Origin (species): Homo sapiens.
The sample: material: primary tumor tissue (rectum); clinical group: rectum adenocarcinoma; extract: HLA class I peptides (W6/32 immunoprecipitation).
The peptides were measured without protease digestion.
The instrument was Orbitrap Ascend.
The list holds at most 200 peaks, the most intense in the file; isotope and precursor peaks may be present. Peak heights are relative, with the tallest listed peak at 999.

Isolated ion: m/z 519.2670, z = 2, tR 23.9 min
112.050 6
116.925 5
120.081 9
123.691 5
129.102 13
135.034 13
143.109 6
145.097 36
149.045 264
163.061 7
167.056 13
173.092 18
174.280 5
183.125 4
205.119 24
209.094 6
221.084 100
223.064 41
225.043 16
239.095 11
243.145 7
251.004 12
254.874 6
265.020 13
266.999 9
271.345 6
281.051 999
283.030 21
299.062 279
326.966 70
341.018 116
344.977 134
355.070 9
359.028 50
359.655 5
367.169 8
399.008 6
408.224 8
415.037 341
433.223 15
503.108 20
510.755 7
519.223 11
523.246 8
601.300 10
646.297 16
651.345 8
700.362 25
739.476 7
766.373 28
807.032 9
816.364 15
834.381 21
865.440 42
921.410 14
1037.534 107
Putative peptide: TAVDKDNKF (90%)
Elemental formula: C45H72N12O16; Precursor error: +0.5 ppm; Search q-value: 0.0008; Observed mass: 1036.519 Da
Assignments: 120.08 imm. F; 145.10 a2; 173.09 b2; 408.22 y3; 433.22 y7++; 510.76 p-NH3++; 523.25 y4; 651.35 y5; 766.37 y6; 865.44 y7